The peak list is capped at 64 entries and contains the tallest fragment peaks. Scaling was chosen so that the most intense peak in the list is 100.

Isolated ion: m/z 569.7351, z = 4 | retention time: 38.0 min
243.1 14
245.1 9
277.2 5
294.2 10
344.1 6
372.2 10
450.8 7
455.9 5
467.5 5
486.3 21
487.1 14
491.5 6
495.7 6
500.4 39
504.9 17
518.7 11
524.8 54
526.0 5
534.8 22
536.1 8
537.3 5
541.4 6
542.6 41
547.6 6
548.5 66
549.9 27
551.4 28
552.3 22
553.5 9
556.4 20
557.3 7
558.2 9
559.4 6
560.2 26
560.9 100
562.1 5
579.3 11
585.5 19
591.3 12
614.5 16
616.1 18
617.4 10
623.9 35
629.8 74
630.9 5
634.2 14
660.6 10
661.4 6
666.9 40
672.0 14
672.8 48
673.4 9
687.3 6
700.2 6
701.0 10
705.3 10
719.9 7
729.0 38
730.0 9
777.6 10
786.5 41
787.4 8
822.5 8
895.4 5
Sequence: EMEDEADGGDEVVNSDDHKGK
Assignment confidence: confident
Runners-up: none found
PTMs: none
Chemical formula: C89H138N26O42S
Calculated mass: 2274.9183 Da
Intensity explained: 44%
Precursor neutral mass: 2274.911 Da
Order not shown by the fragments: E1-M2, D4-E5, N14-K21
Fragment assignments: 243.1 is b2-18, 372.2 is b3-18, 450.8 is y8(2+), 486.3 is y14(3+), 500.4 is y9(2+), 524.8 is y15(3+), 548.5 is y16(3+), 549.9 is y10(2+), 614.5 is y11(2+), 629.8 is y18(3+), 634.2 is b5, 672.0 is y12(2+), 672.8 is y19(3+), 687.3 is b6-18, 705.3 is b6, 719.9 is y14-18(2+), 729.0 is y14(2+), 786.5 is y15(2+) or y7, 895.4 is b17-18(2+)

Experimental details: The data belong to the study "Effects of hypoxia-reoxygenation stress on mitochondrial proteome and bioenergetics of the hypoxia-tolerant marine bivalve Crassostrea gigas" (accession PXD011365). The sample originates from Magallana gigas. The study asks how hypoxia-reoxygenation stress changes mitochondrial function and the mitochondrial proteome and phosphoproteome of the hypoxia-tolerant Pacific oyster. Gill mitochondria from oysters exposed to normoxia (control), 24 h hypoxia, or hypoxia followed by 1 h reoxygenation were analysed. Total mitochondrial proteome (n=3 per condition) and phosphoprotein-enriched fractions (n=5 per condition) were measured. Sample conditions: material: gill mitochondria; extract: phosphoprotein-enriched mitochondrial proteins. Cleaved with trypsin. The fragments were produced by CID. Fragments were measured at unit resolution, so match them within 0.5 m/z.